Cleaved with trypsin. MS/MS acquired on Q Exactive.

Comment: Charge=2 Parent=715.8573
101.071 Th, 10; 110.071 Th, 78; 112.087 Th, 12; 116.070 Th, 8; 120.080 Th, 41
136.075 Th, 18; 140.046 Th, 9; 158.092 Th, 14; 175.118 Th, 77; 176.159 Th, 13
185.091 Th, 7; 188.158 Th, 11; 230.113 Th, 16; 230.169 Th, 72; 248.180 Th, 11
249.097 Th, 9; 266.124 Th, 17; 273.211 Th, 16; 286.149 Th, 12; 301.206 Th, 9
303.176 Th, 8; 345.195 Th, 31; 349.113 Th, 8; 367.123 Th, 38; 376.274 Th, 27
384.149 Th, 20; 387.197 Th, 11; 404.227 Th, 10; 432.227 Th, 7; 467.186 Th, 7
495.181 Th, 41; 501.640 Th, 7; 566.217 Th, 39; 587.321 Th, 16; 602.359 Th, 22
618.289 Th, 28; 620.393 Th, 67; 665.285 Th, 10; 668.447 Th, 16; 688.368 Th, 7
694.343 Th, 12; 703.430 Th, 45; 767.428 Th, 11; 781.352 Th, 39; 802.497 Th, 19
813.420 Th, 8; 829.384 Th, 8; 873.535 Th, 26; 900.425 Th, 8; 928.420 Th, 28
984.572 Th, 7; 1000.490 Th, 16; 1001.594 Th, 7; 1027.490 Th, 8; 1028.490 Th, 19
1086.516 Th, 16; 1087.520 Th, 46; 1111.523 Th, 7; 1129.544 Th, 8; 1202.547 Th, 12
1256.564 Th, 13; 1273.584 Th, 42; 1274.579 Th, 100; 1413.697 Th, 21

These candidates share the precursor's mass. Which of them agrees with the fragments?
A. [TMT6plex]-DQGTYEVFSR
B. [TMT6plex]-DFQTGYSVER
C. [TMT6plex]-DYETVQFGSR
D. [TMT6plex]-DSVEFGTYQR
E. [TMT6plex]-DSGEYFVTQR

Answer: E

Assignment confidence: confident, 99%
Peak labels: y1 175.118, cleaved tag 230.169, F immonium 120.080, b5 781.352, b1 345.195, b6 928.420, b4 618.289, Y immonium 136.075, y9 1086.516, y1-NH3 158.092, y2-NH3 286.149, R-NH3 immonium 112.087, y3-NH3 387.197, y3 404.227, Q immonium 101.071, a6 900.425, b7 1027.490, y6 813.420, y2 303.176, b2 432.227